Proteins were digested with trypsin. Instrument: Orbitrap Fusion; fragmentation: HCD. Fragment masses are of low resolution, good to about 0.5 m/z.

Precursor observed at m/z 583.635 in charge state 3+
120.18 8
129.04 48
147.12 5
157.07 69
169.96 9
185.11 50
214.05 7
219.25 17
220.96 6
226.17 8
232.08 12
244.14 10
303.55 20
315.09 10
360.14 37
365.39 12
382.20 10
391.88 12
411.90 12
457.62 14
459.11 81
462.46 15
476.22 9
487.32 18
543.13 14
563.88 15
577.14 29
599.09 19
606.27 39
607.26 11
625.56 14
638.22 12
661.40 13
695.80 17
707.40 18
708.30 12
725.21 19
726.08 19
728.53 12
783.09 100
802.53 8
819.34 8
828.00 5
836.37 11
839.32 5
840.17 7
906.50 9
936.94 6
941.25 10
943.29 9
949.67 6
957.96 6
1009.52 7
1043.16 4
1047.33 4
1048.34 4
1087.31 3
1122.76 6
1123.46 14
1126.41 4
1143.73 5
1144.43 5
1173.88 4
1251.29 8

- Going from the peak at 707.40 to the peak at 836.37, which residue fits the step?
  The distance between the peaks is 128.97, which fits the residue mass of glutamate (E), 129.04.

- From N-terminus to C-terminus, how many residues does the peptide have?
  17 amino acid residues.

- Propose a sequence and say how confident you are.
  AIDKAKGGGDETFVQGR
Confidence in the match: high
Also possible: none

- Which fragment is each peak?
  imm. F 120.18
a2 or y1-H2O 157.07
b2 185.11
y2-H2O 214.05
y2 232.08
y5++ 303.55
y3 360.14
b12+++ 382.20
b10++ 457.62
y4 459.11
y8++ 476.22
y5 606.27
y5 13C 607.26
y12++ 625.56
y13++ 661.40
b14++ 695.80
y6 707.40
y14++ 725.21
y15++ 783.09
y7-NH3 819.34
y7 836.37
y16++ 839.32
b12-NH3 1126.41

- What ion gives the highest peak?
  At m/z 783.09 the ion is y15++, which denotes the last 15 residues (DKAKGGGDETFVQGR), charge 2+.